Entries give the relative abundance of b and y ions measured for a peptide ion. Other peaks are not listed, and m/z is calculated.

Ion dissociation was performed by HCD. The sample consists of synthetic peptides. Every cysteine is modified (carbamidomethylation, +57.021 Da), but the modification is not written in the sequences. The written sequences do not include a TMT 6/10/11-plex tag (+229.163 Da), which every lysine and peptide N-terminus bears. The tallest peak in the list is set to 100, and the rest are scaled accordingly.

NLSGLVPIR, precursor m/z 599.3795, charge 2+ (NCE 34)
- 175.119 (100%) <y1>
- 813.503 (82%) <b6>
- 714.435 (71%) <b5>
- 344.213 (47%) <b1>
- 385.256 (34%) <y3>
- 741.462 (31%) <y7>
- 601.351 (27%) <b4>
- 457.297 (25%) <b2>
- 854.546 (19%) <y8>
- 654.430 (13%) <y6>
- 1023.640 (13%) <b8>
- 544.329 (12%) <b3>
- 484.324 (5%) <y4>
- 910.556 (3%) <b7>
- 288.203 (2%) <y2>
- 371.235 (1%) <y7++>

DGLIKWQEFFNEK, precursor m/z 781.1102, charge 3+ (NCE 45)
- 376.276 (100%) <y1>
- 515.303 (76%) <b3>
- 402.219 (43%) <b2>
- 628.387 (43%) <b4>
- 345.197 (40%) <b1>
- 619.361 (21%) <y3>
- 714.916 (21%) <b8++>
- 493.326 (18%) <b5++>
- 650.395 (18%) <b7++>
- 505.318 (16%) <y2>
- 766.430 (16%) <y4>
- 913.498 (16%) <y5>
- 985.645 (10%) <b5>
- 1042.541 (9%) <y6>
- 586.366 (8%) <b6++>
- 788.450 (5%) <b9++>
- 1170.599 (5%) <y7>
- 1356.679 (5%) <y8>

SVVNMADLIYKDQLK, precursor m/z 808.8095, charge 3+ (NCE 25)
- 739.971 (100%) <y8++>
- 904.505 (88%) <b12++>
- 946.487 (62%) <b7>
- 617.418 (50%) <y3>
- 846.992 (38%) <b11++>
- 376.276 (25%) <y1>
- 626.887 (25%) <y6++>
- 732.445 (25%) <y4>
- 1005.079 (25%) <y13++>
- 1025.076 (25%) <b14++>
- 416.271 (12%) <b2>
- 515.339 (12%) <b3>
- 833.003 (12%) <y10++>
- 955.545 (12%) <y12++>
- 968.534 (12%) <b13++>
- 1054.613 (12%) <y14++>

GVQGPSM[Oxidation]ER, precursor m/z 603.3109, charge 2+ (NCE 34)
- 175.119 (100%) <y1>
- 514.319 (76%) <b3>
- 386.260 (56%) <b2>
- 755.425 (31%) <b6>
- 287.192 (26%) <b1>
- 692.303 (20%) <y6>
- 1031.503 (19%) <b8>
- 902.460 (16%) <b7>
- 820.362 (14%) <y7>
- 304.162 (11%) <y2>
- 635.282 (9%) <y5>
- 919.430 (7%) <y8>

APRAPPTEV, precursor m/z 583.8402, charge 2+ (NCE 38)
- 542.282 (100%) <y5>
- 525.301 (81%) <b8++>
- 301.207 (61%) <b1>
- 866.473 (42%) <y8>
- 554.361 (24%) <b3>
- 460.779 (19%) <b7++>
- 410.256 (18%) <b6++>
- 445.229 (16%) <y4>
- 361.729 (15%) <b5++>
- 625.398 (15%) <b4>
- 313.203 (8%) <b4++>
- 613.319 (7%) <y6>
- 118.086 (5%) <y1>
- 247.129 (4%) <y2>
- 920.552 (3%) <b7>
- 1049.594 (3%) <b8>
- 348.177 (1%) <y3>
- 398.260 (1%) <b2>

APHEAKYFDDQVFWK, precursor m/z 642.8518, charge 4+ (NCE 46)
- 376.276 (100%) <y1>
- 301.207 (84%) <b1>
- 562.355 (81%) <y2>
- 268.163 (55%) <b3++>
- 332.684 (44%) <b4++>
- 398.260 (43%) <b2>
- 364.890 (41%) <b6+++>
- 709.423 (36%) <y3>
- 535.319 (26%) <b3>
- 368.203 (22%) <b5++>
- 816.925 (17%) <b10++>
- 546.832 (16%) <b6++>
- 664.362 (11%) <b4>
- 419.245 (9%) <b7+++>
- 759.411 (7%) <b9++>
- 544.952 (6%) <b10+++>
- 506.610 (5%) <b9+++>
- 628.364 (5%) <b7++>
- 735.399 (5%) <b5>
- 808.492 (4%) <y4>
- 468.268 (3%) <b8+++>
- 701.898 (2%) <b8++>
- 880.954 (2%) <b11++>
- 936.550 (2%) <y5>
- 1476.736 (2%) <y9>

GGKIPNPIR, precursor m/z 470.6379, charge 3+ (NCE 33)
- 513.329 (100%) <b6++>
- 175.119 (54%) <y1>
- 407.781 (39%) <b4++>
- 618.397 (19%) <b8++>
- 561.855 (13%) <b7++>
- 562.361 (8%) <y8++>
- 351.239 (7%) <b3++>
- 596.352 (7%) <y5>
- 385.256 (5%) <y3>
- 456.308 (2%) <b5++>
- 709.436 (1%) <y6>
- 814.555 (1%) <b4>

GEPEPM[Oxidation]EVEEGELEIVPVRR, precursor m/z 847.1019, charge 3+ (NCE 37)
- 642.330 (100%) <b4>
- 416.234 (49%) <b2>
- 175.119 (38%) <y1>
- 527.341 (23%) <y4>
- 584.346 (19%) <y10++>
- 264.174 (18%) <y4++>
- 491.314 (15%) <y8++>
- 370.250 (12%) <y6++>
- 648.867 (12%) <y11++>
- 762.923 (10%) <y13++>
- 287.192 (8%) <b1>
- 626.410 (8%) <y5>
- 1015.460 (7%) <b7>
- 313.708 (5%) <y5++>
- 513.287 (5%) <b3>
- 868.536 (5%) <y7>
- 434.772 (4%) <y7++>
- 713.388 (4%) <y12++>
- 827.444 (4%) <y14++>
- 886.418 (4%) <b6>
- 1167.684 (4%) <y10>
- 1114.529 (3%) <b8>
- 555.835 (2%) <y9++>
- 739.382 (2%) <b5>
- 1062.536 (2%) <y18++>
- 1296.727 (2%) <y11>
- 331.220 (1%) <y2>
- 430.288 (1%) <y3>
- 949.488 (1%) <y16++>
- 1425.770 (1%) <y12>